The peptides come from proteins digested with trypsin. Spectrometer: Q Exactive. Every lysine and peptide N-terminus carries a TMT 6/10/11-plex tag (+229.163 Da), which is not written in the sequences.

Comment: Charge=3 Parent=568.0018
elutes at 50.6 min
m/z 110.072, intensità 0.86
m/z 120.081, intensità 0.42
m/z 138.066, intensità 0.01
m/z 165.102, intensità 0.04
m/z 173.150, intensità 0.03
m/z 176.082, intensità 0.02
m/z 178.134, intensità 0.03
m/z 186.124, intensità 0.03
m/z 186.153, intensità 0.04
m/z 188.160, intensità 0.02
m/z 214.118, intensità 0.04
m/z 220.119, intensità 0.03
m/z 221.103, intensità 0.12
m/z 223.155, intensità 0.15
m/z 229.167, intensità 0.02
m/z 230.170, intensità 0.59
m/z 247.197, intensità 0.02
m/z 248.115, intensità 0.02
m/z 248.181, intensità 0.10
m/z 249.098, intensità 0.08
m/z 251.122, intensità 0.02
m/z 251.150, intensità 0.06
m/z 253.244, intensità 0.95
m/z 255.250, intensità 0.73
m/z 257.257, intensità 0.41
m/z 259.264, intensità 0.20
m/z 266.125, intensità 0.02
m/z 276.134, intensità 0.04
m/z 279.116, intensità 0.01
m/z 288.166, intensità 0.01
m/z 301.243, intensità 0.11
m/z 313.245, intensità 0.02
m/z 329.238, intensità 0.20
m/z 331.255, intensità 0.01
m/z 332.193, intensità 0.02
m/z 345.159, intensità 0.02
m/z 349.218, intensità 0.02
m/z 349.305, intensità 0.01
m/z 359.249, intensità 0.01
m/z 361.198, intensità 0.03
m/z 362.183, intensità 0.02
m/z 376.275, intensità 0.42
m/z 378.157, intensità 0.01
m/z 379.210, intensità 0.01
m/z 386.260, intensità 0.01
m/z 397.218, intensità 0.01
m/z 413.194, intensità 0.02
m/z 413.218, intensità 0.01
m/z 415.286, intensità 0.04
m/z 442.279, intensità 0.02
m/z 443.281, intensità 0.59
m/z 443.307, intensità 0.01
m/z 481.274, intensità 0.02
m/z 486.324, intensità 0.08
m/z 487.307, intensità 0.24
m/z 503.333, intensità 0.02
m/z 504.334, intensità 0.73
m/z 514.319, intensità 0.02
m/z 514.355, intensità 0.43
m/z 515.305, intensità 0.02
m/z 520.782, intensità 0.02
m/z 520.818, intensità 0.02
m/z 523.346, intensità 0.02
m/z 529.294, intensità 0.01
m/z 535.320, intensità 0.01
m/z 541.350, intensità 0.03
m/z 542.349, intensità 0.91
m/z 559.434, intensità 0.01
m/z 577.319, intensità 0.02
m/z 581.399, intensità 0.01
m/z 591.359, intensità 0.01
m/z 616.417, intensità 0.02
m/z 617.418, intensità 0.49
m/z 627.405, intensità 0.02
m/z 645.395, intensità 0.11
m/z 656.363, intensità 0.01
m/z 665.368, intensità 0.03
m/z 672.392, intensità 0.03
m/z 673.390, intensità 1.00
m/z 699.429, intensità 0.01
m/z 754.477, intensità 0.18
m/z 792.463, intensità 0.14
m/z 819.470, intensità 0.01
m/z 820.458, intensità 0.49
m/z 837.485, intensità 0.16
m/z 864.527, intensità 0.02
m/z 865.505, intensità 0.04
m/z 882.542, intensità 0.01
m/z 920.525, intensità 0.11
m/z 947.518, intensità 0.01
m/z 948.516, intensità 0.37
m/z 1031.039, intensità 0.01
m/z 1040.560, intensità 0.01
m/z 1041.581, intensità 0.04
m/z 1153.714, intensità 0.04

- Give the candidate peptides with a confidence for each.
  VNVMFQHIQK
ID confidence: 0.99

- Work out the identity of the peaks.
  y1 = 376.275, y2 = 504.334, y3 = 617.418, y4 = 754.477, y5 = 882.542, y6++ = 515.305, b1 = 329.238, b2 = 443.281, b3 = 542.349, b4 = 673.390, b5 = 820.458, b6 = 948.516, y1-NH3 = 359.249, y2-H2O = 486.324, y2-NH3 = 487.307, y5-NH3 = 865.505, b4-NH3 = 656.363, a1 = 301.243, a2 = 415.286, a3 = 514.355, a4 = 645.395, a5 = 792.463, a6 = 920.525, int. NV-CO = 186.124, int. NV = 214.118, int. HI-CO = 223.155, int. MF-CO = 251.122, int. HI = 251.150, int. QH = 266.125, int. FQ = 276.134, int. MF = 279.116, int. NVM = 345.159, int. QHI = 379.210, int. FQH = 413.194, imm H = 110.072, imm F = 120.081, whole tag = 230.170

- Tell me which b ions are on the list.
  b1, b2, b3, b4, b5 and b6.

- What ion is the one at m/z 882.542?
  m/z 882.542, ion y5, the last 5 residues (QHIQK), charge 1+.

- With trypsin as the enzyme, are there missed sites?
  Count: 0.

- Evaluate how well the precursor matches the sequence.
  Calculation gives m/z 568.0007, hence an error of +2.0 ppm.